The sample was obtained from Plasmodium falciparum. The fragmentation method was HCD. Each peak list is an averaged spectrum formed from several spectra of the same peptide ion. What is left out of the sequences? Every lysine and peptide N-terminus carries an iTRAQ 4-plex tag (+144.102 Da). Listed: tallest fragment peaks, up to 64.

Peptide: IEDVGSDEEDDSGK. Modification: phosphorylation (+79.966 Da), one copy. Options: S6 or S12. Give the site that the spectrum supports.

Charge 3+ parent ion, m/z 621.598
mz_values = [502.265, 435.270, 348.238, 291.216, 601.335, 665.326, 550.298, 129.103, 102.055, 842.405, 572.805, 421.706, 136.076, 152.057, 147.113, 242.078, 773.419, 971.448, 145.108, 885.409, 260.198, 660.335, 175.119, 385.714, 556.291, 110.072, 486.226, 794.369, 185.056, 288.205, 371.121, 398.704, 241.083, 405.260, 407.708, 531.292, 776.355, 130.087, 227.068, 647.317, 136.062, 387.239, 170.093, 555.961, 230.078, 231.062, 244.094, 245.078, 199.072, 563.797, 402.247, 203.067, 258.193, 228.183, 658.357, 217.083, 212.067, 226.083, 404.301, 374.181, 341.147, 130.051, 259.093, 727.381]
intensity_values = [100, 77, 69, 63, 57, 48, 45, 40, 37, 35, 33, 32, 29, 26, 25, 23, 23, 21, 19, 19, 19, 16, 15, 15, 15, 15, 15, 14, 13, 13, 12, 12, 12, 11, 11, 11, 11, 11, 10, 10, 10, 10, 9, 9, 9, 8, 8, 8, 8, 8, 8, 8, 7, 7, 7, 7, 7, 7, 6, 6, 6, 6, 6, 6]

The modification sits at S6, so the peptide is IEDVGS(+79.97)DEEDDSGK. Judged by y3 at 435.270, y4 at 550.298 and y5 at 665.326, the fit is to S6 and not to S12.

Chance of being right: 0.99
Ions assigned:
502.265,b3
435.270,y3
348.238,y2
291.216,y1
601.335,b4
665.326,y5
550.298,y4
102.055,E immonium
842.405,b7-98
971.448,b8-98
145.108,cleaved tag
794.369,y6
185.056,DS-18 internal
241.083,EE-18 internal
776.355,y6-18
227.068,ED-18 internal
647.317,y5-18
387.239,b2
231.062,DD internal
245.078,ED internal
203.067,DS internal
258.193,b1
658.357,b5
217.083,ED-28 internal
259.093,EE internal
727.381,b6-98